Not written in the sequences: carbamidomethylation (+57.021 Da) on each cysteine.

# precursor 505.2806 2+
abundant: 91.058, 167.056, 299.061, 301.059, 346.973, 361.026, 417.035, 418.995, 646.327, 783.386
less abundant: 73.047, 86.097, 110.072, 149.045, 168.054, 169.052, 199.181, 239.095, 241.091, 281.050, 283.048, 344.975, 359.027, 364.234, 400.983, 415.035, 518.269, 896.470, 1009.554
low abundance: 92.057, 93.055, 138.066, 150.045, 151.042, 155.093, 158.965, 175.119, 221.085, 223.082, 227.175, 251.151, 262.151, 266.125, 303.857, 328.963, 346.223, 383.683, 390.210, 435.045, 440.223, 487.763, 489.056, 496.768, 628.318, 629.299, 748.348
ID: LLHQQQSR
Match confidence: secure
Mods: none
Formula: C42H72N16O13
Mass error: +0.2 ppm
Share of listed intensity explained: 23%
Bonds covered: 7 of 7
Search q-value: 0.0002
Protein: Uncharacterized protein (NVIE_029910, A0A060HP49)
Protein's organism: Nitrososphaera viennensis
Measured neutral mass: 1008.547 Da
Peak labels: 175.119 (y1+), 262.151 (y2+), 390.210 (y3+), 518.269 (y4+), 646.327 (y5+), 783.386 (y6+), 896.470 (y7+), 227.175 (b2+), 364.234 (b3+), 628.318 (y5-H2O+), 629.299 (y5-NH3+), 383.683 (y6-NH3++), 440.223 (y7-NH3++), 346.223 (b3-H2O+), 199.181 (a2+), 496.768 (precursor-NH3++), 1009.554 (precursor+), 86.097 (immonium L/I), 110.072 (immonium H)

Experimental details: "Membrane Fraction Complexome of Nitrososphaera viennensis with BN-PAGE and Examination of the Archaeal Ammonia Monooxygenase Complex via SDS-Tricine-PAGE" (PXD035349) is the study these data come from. Species: Nitrososphaera viennensis EN76. Sample details: strain: EN76; material: membrane fraction; medium: freshwater medium with ammonium chloride and pyruvate; setting: continuous bioreactor culture; extract: n-dodecyl-beta-D-maltoside solubilised membrane proteins, gel bands. Digested with trypsin. Instrument = Q Exactive HF. Fragments with a clear isotope pattern were recalculated as singly charged ions.